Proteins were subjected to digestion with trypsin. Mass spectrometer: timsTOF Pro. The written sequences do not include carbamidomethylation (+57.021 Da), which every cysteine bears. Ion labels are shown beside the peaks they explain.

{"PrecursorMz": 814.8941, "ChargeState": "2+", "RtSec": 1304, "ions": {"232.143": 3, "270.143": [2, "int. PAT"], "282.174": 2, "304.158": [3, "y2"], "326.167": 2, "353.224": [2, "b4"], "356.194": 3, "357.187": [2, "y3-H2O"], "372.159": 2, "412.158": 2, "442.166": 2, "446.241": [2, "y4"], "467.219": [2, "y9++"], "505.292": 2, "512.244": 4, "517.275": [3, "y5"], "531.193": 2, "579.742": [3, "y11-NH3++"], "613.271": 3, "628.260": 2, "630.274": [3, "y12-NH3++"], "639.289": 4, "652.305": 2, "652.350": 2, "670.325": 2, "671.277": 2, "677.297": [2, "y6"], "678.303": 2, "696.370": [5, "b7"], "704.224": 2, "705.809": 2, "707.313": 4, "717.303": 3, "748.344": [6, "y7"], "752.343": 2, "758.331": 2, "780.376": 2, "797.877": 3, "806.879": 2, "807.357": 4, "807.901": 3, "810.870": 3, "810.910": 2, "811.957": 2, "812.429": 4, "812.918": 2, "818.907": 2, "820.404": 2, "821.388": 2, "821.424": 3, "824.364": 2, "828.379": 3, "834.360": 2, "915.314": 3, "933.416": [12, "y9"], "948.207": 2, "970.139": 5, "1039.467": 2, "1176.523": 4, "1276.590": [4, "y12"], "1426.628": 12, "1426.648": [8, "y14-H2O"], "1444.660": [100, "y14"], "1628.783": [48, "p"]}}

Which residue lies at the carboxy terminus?
Arginine, i.e. R.

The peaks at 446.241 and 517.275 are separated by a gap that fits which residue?
It works out to 71.034, which fits alanine (A) (residue mass 71.037).

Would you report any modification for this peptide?
The answer is no.

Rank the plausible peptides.
ALPATNQNAACAAAER (99%)

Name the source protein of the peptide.
Cyclic di-GMP effector protein PopA (popA, A0A0H3C8I4), residues 373 to 388.

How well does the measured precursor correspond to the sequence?
Calc. m/z 814.8941, error 0.0 ppm.